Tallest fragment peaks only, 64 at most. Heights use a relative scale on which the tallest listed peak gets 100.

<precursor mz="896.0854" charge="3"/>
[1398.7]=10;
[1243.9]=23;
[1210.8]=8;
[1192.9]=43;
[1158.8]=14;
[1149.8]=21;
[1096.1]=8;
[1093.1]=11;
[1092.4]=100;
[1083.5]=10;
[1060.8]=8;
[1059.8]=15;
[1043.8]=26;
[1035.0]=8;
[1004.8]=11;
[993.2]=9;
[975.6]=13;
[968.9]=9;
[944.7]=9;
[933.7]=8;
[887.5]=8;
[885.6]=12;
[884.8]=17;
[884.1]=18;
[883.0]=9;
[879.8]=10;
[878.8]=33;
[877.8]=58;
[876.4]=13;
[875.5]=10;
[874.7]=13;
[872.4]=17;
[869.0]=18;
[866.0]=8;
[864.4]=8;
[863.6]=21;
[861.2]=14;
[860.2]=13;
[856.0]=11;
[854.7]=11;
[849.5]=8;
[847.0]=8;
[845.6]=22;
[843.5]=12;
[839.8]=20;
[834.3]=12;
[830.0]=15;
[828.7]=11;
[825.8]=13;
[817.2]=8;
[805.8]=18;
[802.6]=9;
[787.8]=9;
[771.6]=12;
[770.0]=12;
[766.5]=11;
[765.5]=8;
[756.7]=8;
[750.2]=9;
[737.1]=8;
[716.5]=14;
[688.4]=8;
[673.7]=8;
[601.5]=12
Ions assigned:
| m/z | ion |
|---|---|
| 716.5 | y6+ |
| 845.6 | y7+ |
| 944.7 | y8+ |
| 1059.8 | y9+ |
| 1158.8 | y10+ |
| 993.2 | y16++ |
| 1192.9 | y20++ |
| 872.4 | b15++ |
| 601.5 | y5+ or b6+ |
| 1043.8 | y17++ or b18++ |
| 1092.4 | y18++ or b19++ |
| 1060.8 | y9+ isotope |
Candidate: SNTSNPTWNEHFIVDVEDPQTQK
How sure: 90%
Modified residues: none
Formula: C116H172N32O42
Calculated monoisotopic mass: 2685.2307 Da
Error: +1.4 ppm
Matched intensity: 30%
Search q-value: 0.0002
Observed mass: 2685.234 Da
Order not fixed by the main ion series: S1-T3, S4-T7, W8-I13, D18-K23

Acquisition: Source species: Selaginella moellendorffii. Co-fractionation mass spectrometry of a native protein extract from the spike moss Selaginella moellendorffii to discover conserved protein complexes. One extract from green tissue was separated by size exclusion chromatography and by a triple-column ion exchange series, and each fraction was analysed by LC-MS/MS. Native extract in Tris/NaCl/NP40 buffer; SEC or triple-column ion exchange (PolyWax, PolyWax, PolyCAT) HPLC fractionation; SP3 or ultrafiltration buffer exchange, reduction/alkylation, trypsin digest, C18 desalting; 75 min data-dependent LC-MS/MS on Orbitrap Fusion/Lumos. Conditions of this sample: run type: fraction series; material: green tissue; extract: native protein extract, size exclusion chromatography; fraction: SEC fraction 03. The protein sample was treated with trypsin for digestion. Instrument for these spectra: Orbitrap Fusion Lumos. Expect fragment mass errors of up to 0.5 m/z.